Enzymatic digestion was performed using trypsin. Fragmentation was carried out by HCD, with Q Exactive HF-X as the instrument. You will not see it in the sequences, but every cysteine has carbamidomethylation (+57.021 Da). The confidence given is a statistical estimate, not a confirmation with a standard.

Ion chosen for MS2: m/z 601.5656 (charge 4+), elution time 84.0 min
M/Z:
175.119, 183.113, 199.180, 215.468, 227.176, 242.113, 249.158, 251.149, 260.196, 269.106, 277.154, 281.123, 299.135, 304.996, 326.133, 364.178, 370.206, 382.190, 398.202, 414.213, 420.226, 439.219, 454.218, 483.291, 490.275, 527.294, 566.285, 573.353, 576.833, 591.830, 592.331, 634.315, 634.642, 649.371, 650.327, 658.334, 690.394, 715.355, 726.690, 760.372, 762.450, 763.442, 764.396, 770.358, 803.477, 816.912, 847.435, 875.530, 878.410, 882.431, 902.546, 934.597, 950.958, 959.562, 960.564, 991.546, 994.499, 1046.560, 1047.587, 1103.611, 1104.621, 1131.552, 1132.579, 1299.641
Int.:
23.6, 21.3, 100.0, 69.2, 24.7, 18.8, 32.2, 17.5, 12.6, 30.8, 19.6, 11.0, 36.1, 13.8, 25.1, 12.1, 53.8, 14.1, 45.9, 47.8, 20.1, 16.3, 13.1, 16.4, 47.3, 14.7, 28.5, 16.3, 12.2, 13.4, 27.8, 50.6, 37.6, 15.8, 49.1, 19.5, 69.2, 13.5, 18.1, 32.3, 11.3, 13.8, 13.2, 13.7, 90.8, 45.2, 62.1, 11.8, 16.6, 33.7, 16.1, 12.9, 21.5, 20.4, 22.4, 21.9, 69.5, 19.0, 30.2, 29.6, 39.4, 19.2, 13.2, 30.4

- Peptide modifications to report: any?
  No, none to report.

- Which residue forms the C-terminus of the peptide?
  Residue: lysine (K).

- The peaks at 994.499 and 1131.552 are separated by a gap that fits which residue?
  For a gap of 137.053, the match is histidine (H), with residue mass 137.059.

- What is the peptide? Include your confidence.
  1. LLYIHMLGYPAHFGQLECLK (99%)

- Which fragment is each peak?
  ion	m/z
y2	260.196
y3	420.226
y7	847.435
y8	994.499
y9	1131.552
y9^2+	566.285
y11	1299.641
y11^2+	650.327
y13^2+	760.372
y14^2+	816.912
y15^2+	882.431
y16^2+	950.958
y16^3+	634.315
b2	227.176
b18^3+	715.355
b10-H2O^2+	592.331
a2	199.180
internal-IHM	382.190
internal-YIH	414.213
internal-LYIH	527.294

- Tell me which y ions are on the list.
  y2, y3, y7, y8, y9, y11, y13, y14, y15 and y16.

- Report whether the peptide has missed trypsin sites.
  Missed cleavages: none.

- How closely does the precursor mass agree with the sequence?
  Computed m/z 601.5643, giving +2.2 ppm error.

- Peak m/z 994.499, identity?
  m/z 994.499 corresponds to y8, i.e. the last 8 residues (FGQLECLK), charge 1+.